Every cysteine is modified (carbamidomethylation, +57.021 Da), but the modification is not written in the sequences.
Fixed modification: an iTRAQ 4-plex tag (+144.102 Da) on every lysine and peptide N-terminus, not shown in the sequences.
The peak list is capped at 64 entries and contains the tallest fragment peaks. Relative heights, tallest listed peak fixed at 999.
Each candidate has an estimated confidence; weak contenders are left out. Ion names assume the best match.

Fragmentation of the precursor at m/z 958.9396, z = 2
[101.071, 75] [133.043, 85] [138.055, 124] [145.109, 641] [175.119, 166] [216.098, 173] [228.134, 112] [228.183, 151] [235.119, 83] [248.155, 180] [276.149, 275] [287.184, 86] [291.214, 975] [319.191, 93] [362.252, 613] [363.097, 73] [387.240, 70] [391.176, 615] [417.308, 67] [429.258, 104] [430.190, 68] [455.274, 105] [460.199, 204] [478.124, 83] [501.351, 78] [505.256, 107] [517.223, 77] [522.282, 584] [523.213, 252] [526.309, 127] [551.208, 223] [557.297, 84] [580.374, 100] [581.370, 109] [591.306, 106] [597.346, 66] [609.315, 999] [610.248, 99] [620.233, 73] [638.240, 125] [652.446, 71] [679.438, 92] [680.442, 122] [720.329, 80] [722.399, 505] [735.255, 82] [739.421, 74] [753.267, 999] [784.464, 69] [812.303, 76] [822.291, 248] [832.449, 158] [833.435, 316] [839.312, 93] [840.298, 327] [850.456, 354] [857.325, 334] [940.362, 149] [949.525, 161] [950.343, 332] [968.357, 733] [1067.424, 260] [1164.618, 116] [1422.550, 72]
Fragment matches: 291.21 = y1; 362.25 = y2; 522.28 = y3; 609.32 = y4; 722.40 = y5; 850.46 = y6; 949.53 = y7; 1164.62 = y9; 276.15 = b1; 391.18 = b2; 551.21 = b3; 638.24 = b4; 753.27 = b5; 840.30 = b6; 968.36 = b7; 1067.42 = b8; 505.26 = y3-NH3; 591.31 = y4-H2O; 832.45 = y6-H2O; 833.44 = y6-NH3; 620.23 = b4-H2O; 735.26 = b5-H2O; 822.29 = b6-H2O; 950.34 = b7-H2O; 248.16 = a1; 523.21 = a3; 610.25 = a4; 812.30 = a6; 940.36 = a7; 216.10 = internal SQ; 228.13 = internal QV; 363.10 = internal DCS; 430.19 = internal DSQV; 478.12 = internal DCSD; 101.07 = immonium Q; 133.04 = immonium C(cam); 145.11 = cleaved tag
Shortlist:
1. MDCSDSQVQLSCAK	confident
Modified residues: only the fixed ones
Chemical formula: C70[13C]6H129N21[15N]2O28S3
Precursor error: -1.8 ppm
Share of listed intensity explained: 80%
Bond coverage: 13 of 13
From protein: Leucine rich repeat containing 37 (Lrrc37, A2A9H6)
Residues: 3459-3472
Residues the ladder does not order: none

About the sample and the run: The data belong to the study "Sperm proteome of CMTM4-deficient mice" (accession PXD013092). Source organism: Mus musculus. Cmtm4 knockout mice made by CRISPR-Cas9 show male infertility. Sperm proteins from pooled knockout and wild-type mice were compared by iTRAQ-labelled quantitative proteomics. Conditions of this sample: material: sperm; itraq mix: Cmtm4 knockout and wild type. The digesting enzyme was trypsin. Tandem mass spectra were obtained on Q Exactive.